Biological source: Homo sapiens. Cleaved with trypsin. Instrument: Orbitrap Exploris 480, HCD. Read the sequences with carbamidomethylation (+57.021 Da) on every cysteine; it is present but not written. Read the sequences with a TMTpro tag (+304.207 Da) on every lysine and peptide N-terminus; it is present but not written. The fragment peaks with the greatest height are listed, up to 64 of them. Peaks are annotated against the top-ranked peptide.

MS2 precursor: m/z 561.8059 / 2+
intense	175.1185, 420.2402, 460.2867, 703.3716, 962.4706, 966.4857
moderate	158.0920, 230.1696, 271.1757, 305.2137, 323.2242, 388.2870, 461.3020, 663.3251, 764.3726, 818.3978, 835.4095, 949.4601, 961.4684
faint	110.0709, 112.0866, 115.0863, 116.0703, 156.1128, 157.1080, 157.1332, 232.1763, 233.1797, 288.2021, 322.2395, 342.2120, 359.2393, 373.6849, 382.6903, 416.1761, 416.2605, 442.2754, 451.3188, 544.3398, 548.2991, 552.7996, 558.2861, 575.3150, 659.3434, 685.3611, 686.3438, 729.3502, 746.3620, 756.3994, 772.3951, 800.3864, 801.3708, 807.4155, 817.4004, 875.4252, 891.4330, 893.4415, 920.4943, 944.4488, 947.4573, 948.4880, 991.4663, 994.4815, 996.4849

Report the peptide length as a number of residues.
A total of 7 residues.

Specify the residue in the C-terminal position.
Residue: arginine (R).

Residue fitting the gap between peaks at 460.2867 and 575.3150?
The residue matching the gap of 115.0283 is aspartate (D), residue mass 115.0269.

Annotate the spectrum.
y6	703.37
y4	460.29
y1	175.12
b1	420.24
b3	663.33
b5	835.41
intact tag	305.21
y2-NH3	271.18
y1-NH3	158.09
b4	764.37
y6-H2O	685.36
b6	948.49
b2	548.30
b4-H2O	746.36
y3	359.24
y6-NH3	686.34
a5	807.42
y2	288.20
Imm-R-NH3	112.09
b5-H2O	817.40
y5	575.32
p-H2O²⁺	552.80
y3-NH3	342.21
y1-H2O	157.11
a6	920.49
y5-NH3	558.29
y4-H2O	442.28
int QDTA	416.18

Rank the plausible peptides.
1) DQDTAIR, 99%

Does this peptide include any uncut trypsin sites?
None were missed.

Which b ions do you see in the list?
b1, b2, b3, b4, b5 and b6.